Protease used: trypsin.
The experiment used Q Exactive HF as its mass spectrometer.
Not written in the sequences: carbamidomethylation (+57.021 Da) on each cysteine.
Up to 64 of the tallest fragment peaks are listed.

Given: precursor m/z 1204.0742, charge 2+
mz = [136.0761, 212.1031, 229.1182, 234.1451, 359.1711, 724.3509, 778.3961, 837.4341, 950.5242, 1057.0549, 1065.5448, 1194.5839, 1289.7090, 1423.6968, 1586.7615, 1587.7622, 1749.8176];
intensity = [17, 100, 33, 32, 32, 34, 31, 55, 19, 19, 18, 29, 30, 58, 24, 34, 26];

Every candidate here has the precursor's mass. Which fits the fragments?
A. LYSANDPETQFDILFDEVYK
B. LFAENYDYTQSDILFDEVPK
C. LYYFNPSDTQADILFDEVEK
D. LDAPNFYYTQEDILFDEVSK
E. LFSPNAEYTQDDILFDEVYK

LDAPNFYYTQEDILFDEVSK, choice D. Matched ions (b and y): 0 for A, 0 for B, 0 for C, 10 for D and 0 for E.

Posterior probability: 0.99
Annotation:
234.1451,y2
724.3509,y6
837.4341,y7
950.5242,y8
1065.5448,y9
1194.5839,y10
1423.6968,y12
1586.7615,y13
1749.8176,y14
229.1182,b2
212.1031,int. PN
359.1711,int. PNF
136.0761,immonium Y
1587.7622,y13+i